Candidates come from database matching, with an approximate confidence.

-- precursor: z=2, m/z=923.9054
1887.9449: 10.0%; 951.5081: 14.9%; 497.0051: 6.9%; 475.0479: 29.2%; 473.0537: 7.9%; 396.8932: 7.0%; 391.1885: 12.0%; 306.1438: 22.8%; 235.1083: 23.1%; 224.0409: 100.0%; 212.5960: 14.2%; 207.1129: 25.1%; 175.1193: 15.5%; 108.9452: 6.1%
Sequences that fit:
1) SFAASNGQDFGMKDTDR | 90%
Theoretical neutral mass: 1845.7952 Da
Matched intensity: 33%
Bonds covered: 4 of 16
Protein: DNA topoisomerase 4 subunit A (parC, Q45066)
Protein positions: 522-538
Organism: Bacillus subtilis
Neutral mass: 1845.796 Da
Order taken from the database: S1-F2, A4-D14, T15-D16
Explained peaks: y1 = 175.1193, a2 = 207.1129, b2 = 235.1083, b3 = 306.1438, y3 = 391.1885

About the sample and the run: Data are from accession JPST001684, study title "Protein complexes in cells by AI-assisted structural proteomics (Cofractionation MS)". Sample: Bacillus subtilis subsp. subtilis str. 168. The study maps protein–protein interactions in Bacillus subtilis by combining in-cell crosslinking MS, co-fractionation MS and AlphaFold-Multimer structure prediction. In this co-fractionation dataset, lysates of cells crosslinked in vivo with DSSO and of untreated cells (three replicates each) were separated by size exclusion chromatography and fractions analysed by label-free LC-MS/MS to compare co-elution profiles. Sample conditions: strain: 168. Protease for the digest: trypsin. MS used: Q Exactive.